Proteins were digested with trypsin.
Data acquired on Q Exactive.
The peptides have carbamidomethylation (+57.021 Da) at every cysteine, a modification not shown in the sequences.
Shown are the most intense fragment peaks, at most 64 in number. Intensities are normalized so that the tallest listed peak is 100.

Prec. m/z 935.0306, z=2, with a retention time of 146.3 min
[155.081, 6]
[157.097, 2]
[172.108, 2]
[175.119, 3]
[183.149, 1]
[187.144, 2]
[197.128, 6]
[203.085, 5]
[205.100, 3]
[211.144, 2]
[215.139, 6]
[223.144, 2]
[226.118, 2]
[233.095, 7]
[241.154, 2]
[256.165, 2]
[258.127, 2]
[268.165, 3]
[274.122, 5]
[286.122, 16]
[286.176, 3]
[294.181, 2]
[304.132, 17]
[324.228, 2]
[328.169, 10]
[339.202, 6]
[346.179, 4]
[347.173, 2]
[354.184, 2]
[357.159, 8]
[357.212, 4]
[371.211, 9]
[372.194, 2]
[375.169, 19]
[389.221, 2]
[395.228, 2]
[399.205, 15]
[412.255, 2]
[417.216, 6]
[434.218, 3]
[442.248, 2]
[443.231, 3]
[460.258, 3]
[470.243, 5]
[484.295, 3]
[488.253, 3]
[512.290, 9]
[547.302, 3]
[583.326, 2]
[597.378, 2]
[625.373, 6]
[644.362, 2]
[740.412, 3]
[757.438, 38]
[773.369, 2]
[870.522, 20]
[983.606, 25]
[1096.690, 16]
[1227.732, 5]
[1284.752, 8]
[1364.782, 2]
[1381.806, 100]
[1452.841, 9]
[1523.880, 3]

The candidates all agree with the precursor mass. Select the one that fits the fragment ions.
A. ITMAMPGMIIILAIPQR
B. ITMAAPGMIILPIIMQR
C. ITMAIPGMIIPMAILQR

B, which is ITMAAPGMIILPIIMQR. Number of matched b and y ions: 6 for A, 17 for B and 6 for C.

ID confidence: 99%
Explained peaks: 175.119 [y1], 434.218 [y3], 547.302 [y4], 757.438 [y6], 870.522 [y7], 983.606 [y8], 1096.690 [y9], 1227.732 [y10], 1284.752 [y11], 1381.806 [y12], 1452.841 [y13], 1523.880 [y14], 215.139 [b2], 346.179 [b3], 417.216 [b4], 488.253 [b5], 773.369 [b8], 740.412 [y6-NH3], 1364.782 [y12-NH3], 197.128 [b2-H2O], 328.169 [b3-H2O], 399.205 [b4-H2O], 470.243 [b5-H2O], 187.144 [a2], 389.221 [a4], 460.258 [a5], 155.081 [internal PG], 183.149 [internal LP-CO], 203.085 [internal MA], 205.100 [internal TM-CO], 211.144 [internal LP], 226.118 [internal APG], 233.095 [internal TM], 274.122 [internal MAA], 286.122 [internal PGM], 304.132 [internal TMA], 324.228 [internal ILP], 357.159 [internal APGM], 375.169 [internal TMAA], 512.290 [internal PGMII], 583.326 [internal PIIMQ], 625.373 [internal PGMIIL]